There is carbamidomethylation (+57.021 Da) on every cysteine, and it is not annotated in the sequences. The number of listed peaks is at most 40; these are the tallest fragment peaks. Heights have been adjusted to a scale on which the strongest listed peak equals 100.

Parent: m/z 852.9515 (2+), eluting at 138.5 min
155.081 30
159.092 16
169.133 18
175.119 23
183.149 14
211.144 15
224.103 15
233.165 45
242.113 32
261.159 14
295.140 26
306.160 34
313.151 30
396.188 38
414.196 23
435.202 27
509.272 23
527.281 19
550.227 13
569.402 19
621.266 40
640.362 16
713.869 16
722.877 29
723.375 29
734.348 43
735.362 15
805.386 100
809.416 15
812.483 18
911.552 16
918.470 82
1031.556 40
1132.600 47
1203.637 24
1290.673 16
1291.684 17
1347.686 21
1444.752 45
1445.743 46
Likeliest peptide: LFPGSATLLALADEMR
Confidence: almost certain
Modifications: none | Chemical formula: C76H125N19O23S | Calculated monoisotopic mass: 1703.8916 Da | Precursor error: -1.9 ppm | Backbone bonds with an ion: 14 of 15 | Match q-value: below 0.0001 | Protein match: Thymidine kinase (tdk, Q5LUY8) | Location: 124-139 | Residues the ladder does not order: L1-F2
What each peak is:
mz,ion
805.386,y(7)
918.470,y(8)
1132.600,y(10)
1445.743,y(14) 13C
1444.752,y(14)
233.165,a(2)
734.348,y(6)
621.266,y(5)
1031.556,y(9)
306.160,y(2)
242.113,internal-PGS
313.151,internal-PGSA
155.081,internal-PG
723.375,y(14) 2+ 13C
722.877,y(14) 2+
435.202,y(3)
1203.637,y(11)
414.196,internal-PGSAT
175.119,y(1)
1347.686,y(13)
527.281,internal-PGSATL
1291.684,y(12) 13C
713.869,y(14)-H2O 2+
1290.673,y(12)
224.103,internal-PGS-H2O
261.159,b(2)
550.227,y(4)

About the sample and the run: Species in the dataset: Alteromonas macleodii and Ruegeria pomeroyi DSS-3. Sample details: strain: DSS-3; material: cells; medium: acetate. Proteins were subjected to digestion with trypsin. Tandem mass spectra were obtained on Orbitrap Fusion.